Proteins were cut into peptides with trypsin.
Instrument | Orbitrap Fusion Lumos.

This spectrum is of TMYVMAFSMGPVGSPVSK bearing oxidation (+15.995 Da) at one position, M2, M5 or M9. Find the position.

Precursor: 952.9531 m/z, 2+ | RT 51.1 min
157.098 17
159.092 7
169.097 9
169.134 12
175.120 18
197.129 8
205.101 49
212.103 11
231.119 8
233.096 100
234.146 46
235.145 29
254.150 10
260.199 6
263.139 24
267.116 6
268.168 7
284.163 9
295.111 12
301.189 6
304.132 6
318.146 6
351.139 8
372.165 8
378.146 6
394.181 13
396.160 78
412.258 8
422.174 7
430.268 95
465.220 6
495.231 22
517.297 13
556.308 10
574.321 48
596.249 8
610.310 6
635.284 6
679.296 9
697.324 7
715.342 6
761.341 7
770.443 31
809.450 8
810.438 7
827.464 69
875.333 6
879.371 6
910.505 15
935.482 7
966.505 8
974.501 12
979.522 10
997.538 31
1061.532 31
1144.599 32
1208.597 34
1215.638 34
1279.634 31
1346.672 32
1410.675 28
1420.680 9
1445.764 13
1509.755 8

The modification lies on M9, hence TMYVMAFSM[Oxidation]GPVGSPVSK. On the basis of y11 at 1061.532, y12 at 1208.597 and y13 at 1279.634, the site that fits is M9, not M5. Modification at M9 explains b2 at 233.096, b3 at 396.160 and y12 at 1208.597; modification at M2 does not.

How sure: 99%
Annotation: {"b2": 233.096, "y4": 430.268, "b3": 396.160, "y9": 827.464, "a2": 205.101, "y6": 574.321, "y2": 234.146, "y13-CH4SO": 1215.638, "y12": 1208.597, "y12-CH4SO": 1144.599, "y14-CH4SO": 1346.672, "y13": 1279.634, "y11-CH4SO": 997.538, "y11": 1061.532, "y8": 770.443, "int(YV-CO)": 235.145, "y14": 1410.675, "int(YV)": 263.139, "b4": 495.231, "int(VG)": 157.098, "y10-CH4SO": 910.505, "int(MYV)": 394.181, "y5": 517.297, "int(PV-CO)": 169.134, "int(MY)": 295.111, "y10": 974.501, "y6-H2O": 556.308, "int(GPV)": 254.150, "b6-H2O": 679.296, "int(SPV)": 284.163, "y4-H2O": 412.258, "int(PV)": 197.129, "int(VM)": 231.119, "y15": 1509.755, "y9-H2O": 809.450, "y14-NH3++": 697.324, "y9-NH3": 810.438, "int(YVMA)": 465.220, "int(MY-CO)": 267.116, "b3-H2O": 378.146}